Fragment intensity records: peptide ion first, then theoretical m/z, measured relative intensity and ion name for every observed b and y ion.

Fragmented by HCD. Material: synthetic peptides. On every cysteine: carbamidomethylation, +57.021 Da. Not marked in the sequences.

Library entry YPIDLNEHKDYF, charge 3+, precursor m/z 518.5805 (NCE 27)
166.086 62 y1
261.123 10 b2
329.150 6 y2
355.169 4 y5^2
489.234 5 b4
533.254 11 y8^2
555.783 2 b9^2
572.271 6 y4
590.767 26 y9^2
602.318 2 b5
613.296 30 b10^2
647.309 54 y10^2
694.828 6 b11^2
695.836 100 y11^2
709.330 8 y5
838.373 4 y6
952.416 5 y7
1065.500 2 y8
1180.527 7 y9

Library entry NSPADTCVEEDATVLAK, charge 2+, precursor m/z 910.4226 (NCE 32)
147.113 25 y1
202.082 25 b2
218.150 42 y2
299.135 14 b3
331.234 51 y3
370.172 6 b4
430.302 20 y4
485.199 4 b5
531.350 14 y5
586.247 14 b6
602.387 24 y6
617.803 2 y11^2
668.327 3 y12^2
717.414 18 y7
746.277 2 b7
809.885 100 y15^2
845.346 4 b8
846.457 28 y8
853.401 7 y16^2
975.499 59 y9
1074.568 37 y10
1103.431 2 b10
1234.598 38 y11
1335.646 32 y12
1450.673 28 y13
1521.710 12 y14
1618.763 10 y15

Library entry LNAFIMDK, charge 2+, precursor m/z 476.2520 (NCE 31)
147.113 20 y1
228.134 60 b2
262.140 44 y2
299.171 17 b3
327.170 1 y5^2
393.180 69 y3
446.240 10 b4
506.264 71 y4
653.333 48 y5
724.370 100 y6
838.413 79 y7

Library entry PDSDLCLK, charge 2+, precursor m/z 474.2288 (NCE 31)
147.113 16 y1
213.087 31 b2
260.197 14 y2
300.119 5 b3
415.146 14 b4
420.228 25 y3
528.230 7 b5
533.312 26 y4
648.339 11 y5
688.261 4 b6
735.371 54 y6
850.398 100 y7

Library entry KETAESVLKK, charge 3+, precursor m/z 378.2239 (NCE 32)
147.113 64 y1
194.650 6 y3^2
244.184 6 y4^2
258.145 29 b2
275.208 90 y2
287.700 10 y5^2
359.193 26 b3
388.292 100 y3
430.230 45 b4
438.263 6 y8^2
487.360 26 y4
493.779 6 b9^2
559.272 23 b5
574.392 48 y5
646.304 23 b6
703.435 16 y6
774.472 13 y7

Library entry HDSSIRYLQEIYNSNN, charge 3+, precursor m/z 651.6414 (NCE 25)
133.061 30 y1
247.104 10 y2
253.093 5 b2
334.136 6 y3
348.675 1 b6^2
448.179 3 y4
486.749 2 b8^2
540.241 1 b5
550.778 11 b9^2
611.242 3 y5
615.299 76 b10^2
671.841 100 b11^2
753.373 54 b12^2
810.394 50 b13^2
853.910 29 b14^2
910.932 15 b15^2
972.490 2 b8
1100.548 2 b9
1229.591 3 b10
1342.675 3 b11